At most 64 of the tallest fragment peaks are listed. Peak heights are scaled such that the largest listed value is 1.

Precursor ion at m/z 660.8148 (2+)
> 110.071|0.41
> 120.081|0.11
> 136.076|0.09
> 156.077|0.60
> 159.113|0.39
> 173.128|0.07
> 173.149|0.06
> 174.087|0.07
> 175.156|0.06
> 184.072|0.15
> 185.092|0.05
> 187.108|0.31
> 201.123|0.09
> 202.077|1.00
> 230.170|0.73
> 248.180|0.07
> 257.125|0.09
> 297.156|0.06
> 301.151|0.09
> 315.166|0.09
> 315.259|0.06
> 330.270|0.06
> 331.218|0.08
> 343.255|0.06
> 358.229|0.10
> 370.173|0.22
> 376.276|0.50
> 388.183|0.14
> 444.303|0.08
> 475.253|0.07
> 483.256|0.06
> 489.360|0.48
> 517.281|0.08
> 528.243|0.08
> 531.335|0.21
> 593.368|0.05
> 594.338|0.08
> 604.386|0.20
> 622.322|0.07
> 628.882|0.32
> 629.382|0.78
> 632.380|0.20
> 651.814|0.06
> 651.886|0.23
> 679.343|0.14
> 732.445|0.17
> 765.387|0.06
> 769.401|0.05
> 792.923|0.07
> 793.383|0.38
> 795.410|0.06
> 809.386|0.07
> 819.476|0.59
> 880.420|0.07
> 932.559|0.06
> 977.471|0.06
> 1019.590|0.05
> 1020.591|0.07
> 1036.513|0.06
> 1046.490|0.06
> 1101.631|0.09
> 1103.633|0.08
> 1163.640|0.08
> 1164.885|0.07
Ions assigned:
ion	m/z
y1+	156.077
y2+	257.125
y5+	528.243
b2+	475.253
b3+	622.322
b4+	679.343
b5+	793.383
b7+	977.471
b8-H2O+	1046.490
a5+	765.387
parent-H2O++	651.814
H immonium	110.071
F immonium	120.081
whole tag	230.170
Match: (+229.16)-MNFGNPSSTH
Match probability: 0.99
Modified residues: a TMT 6/10/11-plex tag on the N-terminus | Elemental formula: C53[13C]4H86N15[15N]O18S | Theoretical neutral mass: 1319.6131 Da | Mass error: +1.5 ppm | Bond coverage: 7 of 9 | Precursor neutral mass: 1319.615 Da | Termini: one end was not made by the enzyme | Residues whose order the peaks leave open: M1-N2, P6-S7

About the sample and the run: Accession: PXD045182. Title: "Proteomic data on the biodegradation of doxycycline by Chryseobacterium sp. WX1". organism=Chryseobacterium sp. P567. Sample conditions: strain: WX1; material: cells; time: 24 h; medium: doxycycline degradation medium. The protein sample was treated with trypsin for digestion. Instrument: Orbitrap Exploris 480; fragmentation: HCD.